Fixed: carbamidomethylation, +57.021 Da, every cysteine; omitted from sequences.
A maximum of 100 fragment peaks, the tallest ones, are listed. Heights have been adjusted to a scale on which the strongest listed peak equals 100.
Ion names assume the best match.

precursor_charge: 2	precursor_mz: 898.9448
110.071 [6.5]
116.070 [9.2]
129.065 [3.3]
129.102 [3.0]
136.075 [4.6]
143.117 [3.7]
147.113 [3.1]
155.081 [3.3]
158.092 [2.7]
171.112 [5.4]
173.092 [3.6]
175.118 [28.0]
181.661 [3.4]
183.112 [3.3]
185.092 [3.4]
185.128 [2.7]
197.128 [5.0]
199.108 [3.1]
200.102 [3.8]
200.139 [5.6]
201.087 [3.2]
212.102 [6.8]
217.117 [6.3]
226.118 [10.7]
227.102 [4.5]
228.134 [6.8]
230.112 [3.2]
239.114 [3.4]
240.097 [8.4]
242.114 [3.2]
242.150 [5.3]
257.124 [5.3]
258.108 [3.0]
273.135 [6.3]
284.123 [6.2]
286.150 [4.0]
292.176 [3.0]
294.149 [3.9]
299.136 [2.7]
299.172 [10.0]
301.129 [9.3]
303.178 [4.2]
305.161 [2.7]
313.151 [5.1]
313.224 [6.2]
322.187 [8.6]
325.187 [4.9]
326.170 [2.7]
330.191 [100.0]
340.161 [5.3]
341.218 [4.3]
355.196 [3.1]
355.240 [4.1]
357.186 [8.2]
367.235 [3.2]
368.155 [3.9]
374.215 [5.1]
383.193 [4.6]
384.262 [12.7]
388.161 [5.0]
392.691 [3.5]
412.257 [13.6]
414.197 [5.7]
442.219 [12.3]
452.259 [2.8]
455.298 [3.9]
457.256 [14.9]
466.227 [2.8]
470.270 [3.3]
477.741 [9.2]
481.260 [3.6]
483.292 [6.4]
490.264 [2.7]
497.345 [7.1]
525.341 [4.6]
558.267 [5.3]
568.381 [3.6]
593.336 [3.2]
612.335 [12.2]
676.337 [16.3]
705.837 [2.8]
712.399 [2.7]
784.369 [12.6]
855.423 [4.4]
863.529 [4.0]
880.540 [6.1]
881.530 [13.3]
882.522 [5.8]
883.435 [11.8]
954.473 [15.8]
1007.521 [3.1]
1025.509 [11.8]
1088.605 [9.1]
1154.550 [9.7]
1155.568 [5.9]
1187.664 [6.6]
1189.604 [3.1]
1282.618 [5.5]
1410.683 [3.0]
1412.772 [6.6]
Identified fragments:
* 116.07 = y1
* 217.12 = y2
* 301.13 = b2
* 388.16 = b3
* 558.27 = b5
* 784.37 = b7
* 883.44 = b8
* 442.22 = b8++
* 954.47 = b9
* 477.74 = b9++
* 1025.51 = b10
* 1154.55 = b11
* 1282.62 = b12
* 1410.68 = b13
* 705.84 = b13++
* 199.11 = y2-H2O
* 273.14 = a2
* 242.15 = int(VAA)
* 284.12 = int(GPE)
* 299.17 = int(QVA)
* 326.17 = int(PEV)
* 355.20 = int(SLGP)
* 383.19 = int(GPEV)
* 110.07 = immonium H
* 136.08 = immonium Y
Candidates:
1. HYSLGPEVAAEQQVATP - 99%
Elemental formula: C79H121N21O27
Backbone bonds with an ion: 12 of 16
Protein's organism: Mycobacterium tuberculosis
Neutral mass: 1795.875 Da
Order not fixed by the main ion series: H1-Y2, L4-G5, P6-E7, V14-A15

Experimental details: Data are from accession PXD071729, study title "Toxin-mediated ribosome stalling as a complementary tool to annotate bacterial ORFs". The sample material stems from Mycobacterium tuberculosis H37Rv. Proteolysis was carried out with trypsin. Spectrometer: Orbitrap Eclipse.